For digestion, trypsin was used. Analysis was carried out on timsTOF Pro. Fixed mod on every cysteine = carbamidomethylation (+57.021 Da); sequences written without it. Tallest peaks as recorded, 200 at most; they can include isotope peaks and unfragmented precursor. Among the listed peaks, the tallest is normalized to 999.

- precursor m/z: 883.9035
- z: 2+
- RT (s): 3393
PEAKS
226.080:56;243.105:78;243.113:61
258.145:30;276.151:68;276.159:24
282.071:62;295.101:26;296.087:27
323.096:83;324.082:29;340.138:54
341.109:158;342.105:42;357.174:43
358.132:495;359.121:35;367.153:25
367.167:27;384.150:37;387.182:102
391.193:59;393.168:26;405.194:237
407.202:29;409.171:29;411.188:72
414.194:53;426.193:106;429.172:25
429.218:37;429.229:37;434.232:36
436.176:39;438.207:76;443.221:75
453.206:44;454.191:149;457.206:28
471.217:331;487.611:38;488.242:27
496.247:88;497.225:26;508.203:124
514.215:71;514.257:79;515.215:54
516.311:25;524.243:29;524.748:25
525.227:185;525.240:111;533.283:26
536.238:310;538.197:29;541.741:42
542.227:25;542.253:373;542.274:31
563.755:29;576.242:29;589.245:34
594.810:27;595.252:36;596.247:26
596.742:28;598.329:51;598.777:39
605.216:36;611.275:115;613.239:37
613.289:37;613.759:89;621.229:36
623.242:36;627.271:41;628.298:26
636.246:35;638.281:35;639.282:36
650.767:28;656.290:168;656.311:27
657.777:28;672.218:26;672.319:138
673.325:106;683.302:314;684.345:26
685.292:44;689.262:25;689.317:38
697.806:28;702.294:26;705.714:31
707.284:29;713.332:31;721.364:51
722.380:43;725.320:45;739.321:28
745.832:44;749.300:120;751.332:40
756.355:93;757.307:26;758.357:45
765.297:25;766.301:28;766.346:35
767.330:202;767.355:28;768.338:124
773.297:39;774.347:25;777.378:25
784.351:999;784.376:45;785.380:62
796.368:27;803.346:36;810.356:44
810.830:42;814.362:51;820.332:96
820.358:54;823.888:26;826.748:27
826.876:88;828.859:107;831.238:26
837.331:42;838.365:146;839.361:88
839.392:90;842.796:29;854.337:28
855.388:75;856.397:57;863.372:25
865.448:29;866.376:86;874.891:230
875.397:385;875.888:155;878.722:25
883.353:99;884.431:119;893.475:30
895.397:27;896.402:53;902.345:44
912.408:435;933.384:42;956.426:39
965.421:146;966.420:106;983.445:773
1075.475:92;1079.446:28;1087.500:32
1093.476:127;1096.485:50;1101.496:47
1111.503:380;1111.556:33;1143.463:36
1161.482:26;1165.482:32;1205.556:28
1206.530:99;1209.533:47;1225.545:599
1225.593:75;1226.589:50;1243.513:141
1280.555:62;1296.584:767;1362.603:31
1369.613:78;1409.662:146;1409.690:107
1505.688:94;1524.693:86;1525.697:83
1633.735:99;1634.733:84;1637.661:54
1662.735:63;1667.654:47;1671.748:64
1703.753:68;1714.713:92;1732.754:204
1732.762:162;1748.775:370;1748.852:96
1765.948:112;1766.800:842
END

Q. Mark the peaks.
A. y2 +EK at 276.15, y3 +E at 405.19, y4 +M at 536.24, y5 +F at 683.30, y7 +QT at 912.41, y9 +QA at 1111.50, y10 +N at 1225.55, y11 +A at 1296.58, y12 +L at 1409.66, y13 +D at 1524.69, y14^2 +Q at 826.88, b2 +NQ at 243.11, b3 +D at 358.13, b4 +L at 471.22, b5 +A at 542.25, b6 +N at 656.29, b7 +Q at 784.35, b8 +A at 855.39, b9 +Q at 983.45, b12 +TFM at 1362.60, y2-18 at 258.15, y3-18 at 387.18, y8-18 at 965.42, y9-18 at 1093.48, b2-17 at 226.08, b3-17 at 341.11, b4-18 at 453.21, b4-17 at 454.19, b5-18 at 524.24, b5-17 at 525.23, b6-18 at 638.28, b7-18 at 766.35, b7-17 at 767.33, b8-17 at 838.37, a4 at 443.22, a5 at 514.26, a6 at 628.30, a7 at 756.36, prec-18^2 at 874.89, internal QDL at 357.17, internal DLAN at 414.19, b7-18+i at 767.36, b7-17+i at 768.34, b8-17+i at 839.36, b8+i at 856.40, prec-18^2+i at 875.40, y8-18+i at 966.42, y13+i at 1525.70

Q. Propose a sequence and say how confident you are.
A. NQDLANQAQTFMEEK
Match confidence: 0.99
Also possible: -

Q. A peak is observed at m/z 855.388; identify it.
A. Peak m/z 855.388 -> b8: the first 8 residues (NQDLANQA), charge 1+.